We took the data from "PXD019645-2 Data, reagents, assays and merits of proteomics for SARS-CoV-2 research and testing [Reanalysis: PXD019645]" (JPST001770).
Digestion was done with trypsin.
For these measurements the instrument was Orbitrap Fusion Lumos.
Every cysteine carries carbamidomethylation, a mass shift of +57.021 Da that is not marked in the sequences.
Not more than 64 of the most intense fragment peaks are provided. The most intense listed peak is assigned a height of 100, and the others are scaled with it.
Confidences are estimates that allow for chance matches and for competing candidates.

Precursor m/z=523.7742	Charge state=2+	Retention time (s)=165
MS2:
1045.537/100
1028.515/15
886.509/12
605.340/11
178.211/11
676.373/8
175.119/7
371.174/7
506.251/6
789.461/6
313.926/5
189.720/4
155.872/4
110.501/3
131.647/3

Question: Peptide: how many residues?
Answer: It has 9 residues.

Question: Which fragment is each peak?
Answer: {"y8": 886.51, "y5": 605.34, "y6": 676.37, "y1": 175.12, "b3": 371.17, "y7": 789.46}

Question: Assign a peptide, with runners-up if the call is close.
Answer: CPLASTNKR
Est. probability: 99%

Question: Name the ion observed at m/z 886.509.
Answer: At m/z 886.509 the ion is y8, which denotes the last 8 residues (PLASTNKR), charge 1+.

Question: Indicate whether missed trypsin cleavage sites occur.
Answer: Missed sites: 1, after K8.

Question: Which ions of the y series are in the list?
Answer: y1, y5, y6, y7 and y8.

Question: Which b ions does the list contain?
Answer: b3.